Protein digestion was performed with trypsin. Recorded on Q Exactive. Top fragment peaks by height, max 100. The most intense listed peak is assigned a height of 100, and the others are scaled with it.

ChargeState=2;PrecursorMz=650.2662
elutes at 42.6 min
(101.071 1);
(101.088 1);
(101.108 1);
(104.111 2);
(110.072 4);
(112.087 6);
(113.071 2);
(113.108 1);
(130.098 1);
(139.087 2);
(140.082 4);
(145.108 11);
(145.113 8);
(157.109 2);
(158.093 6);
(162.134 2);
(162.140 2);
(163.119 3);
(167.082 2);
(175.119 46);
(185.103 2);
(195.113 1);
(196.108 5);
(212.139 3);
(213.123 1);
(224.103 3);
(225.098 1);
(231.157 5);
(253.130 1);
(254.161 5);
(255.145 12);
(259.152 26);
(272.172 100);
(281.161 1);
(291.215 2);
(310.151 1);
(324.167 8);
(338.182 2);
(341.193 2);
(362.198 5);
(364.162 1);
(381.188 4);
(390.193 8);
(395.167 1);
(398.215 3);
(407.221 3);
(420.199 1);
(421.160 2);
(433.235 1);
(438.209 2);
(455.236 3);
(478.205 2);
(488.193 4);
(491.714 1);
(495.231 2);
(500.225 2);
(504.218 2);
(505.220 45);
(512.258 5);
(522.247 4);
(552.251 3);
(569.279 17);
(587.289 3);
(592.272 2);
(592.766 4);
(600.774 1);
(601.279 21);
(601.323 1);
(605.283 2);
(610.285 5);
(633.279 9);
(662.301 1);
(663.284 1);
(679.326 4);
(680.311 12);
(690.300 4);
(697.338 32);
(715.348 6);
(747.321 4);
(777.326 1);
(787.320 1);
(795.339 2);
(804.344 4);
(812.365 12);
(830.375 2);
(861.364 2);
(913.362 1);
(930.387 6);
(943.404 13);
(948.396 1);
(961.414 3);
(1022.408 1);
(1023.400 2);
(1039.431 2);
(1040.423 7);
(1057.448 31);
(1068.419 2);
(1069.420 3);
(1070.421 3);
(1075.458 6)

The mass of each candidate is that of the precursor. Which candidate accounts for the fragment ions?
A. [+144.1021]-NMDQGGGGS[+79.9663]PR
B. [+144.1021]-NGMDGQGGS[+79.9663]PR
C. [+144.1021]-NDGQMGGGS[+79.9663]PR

Chosen: A ([+144.1021]-NMDQGGGGS[+79.9663]PR).

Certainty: confident
Explained peaks: 101.071 -> immonium Q | 112.087 -> immonium R-NH3 | 145.108 -> tag ion | 157.109 -> y1-H2O | 158.093 -> y1-NH3 | 175.119 -> y1 | 231.157 -> a1 | 254.161 -> y2-H2O | 255.145 -> y2-NH3 | 259.152 -> b1 | 272.172 -> y2 | 341.193 -> y3-H3PO4 | 362.198 -> a2 | 390.193 -> b2 | 398.215 -> y4-H3PO4 | 421.160 -> y3-H2O | 455.236 -> y5-H3PO4 | 488.193 -> b3-NH3 | 505.220 -> b3 | 512.258 -> y6-H3PO4 | 569.279 -> y7-H3PO4 | 601.279 -> precursor-H3PO4++ | 605.283 -> a4 | 633.279 -> b4 | 662.301 -> a5 | 690.300 -> b5 | 697.338 -> y8-H3PO4 | 747.321 -> b6 | 787.320 -> b7-NH3 | 804.344 -> b7 | 812.365 -> y9-H3PO4 | 861.364 -> b8 | 930.387 -> b9-H3PO4 | 943.404 -> y10-H3PO4